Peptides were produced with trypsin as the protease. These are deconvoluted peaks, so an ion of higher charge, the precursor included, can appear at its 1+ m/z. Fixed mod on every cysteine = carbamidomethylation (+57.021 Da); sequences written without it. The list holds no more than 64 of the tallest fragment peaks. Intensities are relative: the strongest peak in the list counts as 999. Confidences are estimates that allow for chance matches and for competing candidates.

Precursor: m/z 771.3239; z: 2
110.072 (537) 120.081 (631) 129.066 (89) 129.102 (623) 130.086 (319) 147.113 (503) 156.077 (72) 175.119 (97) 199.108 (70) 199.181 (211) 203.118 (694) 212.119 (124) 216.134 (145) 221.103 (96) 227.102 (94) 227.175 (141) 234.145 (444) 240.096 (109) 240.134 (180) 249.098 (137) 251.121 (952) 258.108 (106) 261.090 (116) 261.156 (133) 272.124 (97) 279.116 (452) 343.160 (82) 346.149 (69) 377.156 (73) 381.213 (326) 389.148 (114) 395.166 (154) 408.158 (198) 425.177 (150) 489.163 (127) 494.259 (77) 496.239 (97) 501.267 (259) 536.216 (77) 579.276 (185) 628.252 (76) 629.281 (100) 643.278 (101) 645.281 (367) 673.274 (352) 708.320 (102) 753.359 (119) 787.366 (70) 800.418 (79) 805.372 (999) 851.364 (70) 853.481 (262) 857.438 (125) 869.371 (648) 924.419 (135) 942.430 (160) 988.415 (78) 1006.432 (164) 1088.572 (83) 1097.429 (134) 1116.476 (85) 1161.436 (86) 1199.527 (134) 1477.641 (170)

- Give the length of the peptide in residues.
  Its length is 12 residues.

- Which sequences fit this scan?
  FMEQHPEM[Oxidation]DFSK
Estimated confidence: 99%

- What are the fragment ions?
  * 147.11 = y1
* 234.15 = y2
* 381.21 = y3
* 496.24 = y4
* 643.28 = y5
* 869.37 = y7
* 1006.43 = y8
* 279.12 = b2
* 408.16 = b3
* 536.22 = b4
* 673.27 = b5
* 1161.44 = b9
* 129.10 = y1-18
* 130.09 = y1-17
* 216.13 = y2-18
* 579.28 = y5-64
* 708.32 = y6-64
* 805.37 = y7-64
* 851.36 = y7-18
* 942.43 = y8-64
* 988.42 = y8-18
* 1116.48 = y9-18
* 1199.53 = y10-64
* 377.16 = b6-17^2+
* 1097.43 = b9-64
* 251.12 = a2
* 645.28 = a5
* 199.11 = int(PE-28)
* 227.10 = int(PE)
* 240.10 = int(EQ-18)
* 258.11 = int(EQ)
* 261.09 = int(ME)
* 389.15 = int(MEQ)
* 395.17 = int(EQH)
* 489.16 = int(PEM[Oxidation]D)
* 110.07 = immonium H
* 120.08 = immonium F

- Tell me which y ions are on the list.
  y1, y2, y3, y4, y5, y7 and y8.

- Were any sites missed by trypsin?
  Zero.